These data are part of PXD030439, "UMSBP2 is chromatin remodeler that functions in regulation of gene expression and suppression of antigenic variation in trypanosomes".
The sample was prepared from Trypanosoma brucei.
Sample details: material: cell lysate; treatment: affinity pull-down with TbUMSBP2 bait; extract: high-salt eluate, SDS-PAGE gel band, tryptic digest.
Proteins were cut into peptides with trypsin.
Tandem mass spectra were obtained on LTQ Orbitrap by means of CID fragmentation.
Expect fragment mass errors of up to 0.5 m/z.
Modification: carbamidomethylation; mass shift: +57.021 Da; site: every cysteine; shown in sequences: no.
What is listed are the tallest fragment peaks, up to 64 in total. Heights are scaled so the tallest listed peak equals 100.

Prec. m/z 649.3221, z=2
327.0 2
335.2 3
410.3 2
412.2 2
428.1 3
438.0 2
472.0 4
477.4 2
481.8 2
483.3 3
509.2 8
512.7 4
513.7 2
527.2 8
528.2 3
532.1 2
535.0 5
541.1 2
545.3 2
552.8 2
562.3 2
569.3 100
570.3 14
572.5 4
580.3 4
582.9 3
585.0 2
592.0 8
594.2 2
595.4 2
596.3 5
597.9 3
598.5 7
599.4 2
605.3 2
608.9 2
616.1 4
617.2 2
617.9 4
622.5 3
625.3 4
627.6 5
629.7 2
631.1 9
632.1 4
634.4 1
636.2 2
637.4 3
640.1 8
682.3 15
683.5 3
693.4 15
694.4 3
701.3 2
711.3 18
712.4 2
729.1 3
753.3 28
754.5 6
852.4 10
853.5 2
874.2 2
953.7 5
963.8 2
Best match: DGTATVAIPHCR
Assignment confidence: very high
Modified residues: only the fixed ones; Formula: C53H88N18O18S; Error: +4.0 ppm; Explained intensity: 59%; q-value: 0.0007; From protein: Acid phosphatase, putative (Tb10.6k15.3720, Q38AR1); Residues: 382-393; Organism: Trypanosoma brucei
Assigned peaks: 335.2 y2, 428.1 b5-H2O, 527.2 b6-H2O, 528.2 b6-H2O isotope, 569.3 y4, 570.3 y4 isotope, 592.0 y11++, 640.1 precursor-H2O++, 682.3 y5, 683.5 y5 isotope, 711.3 b8-H2O, 712.4 b8-H2O isotope, 753.3 y6, 754.5 y6 isotope, 852.4 y7, 853.5 y7 isotope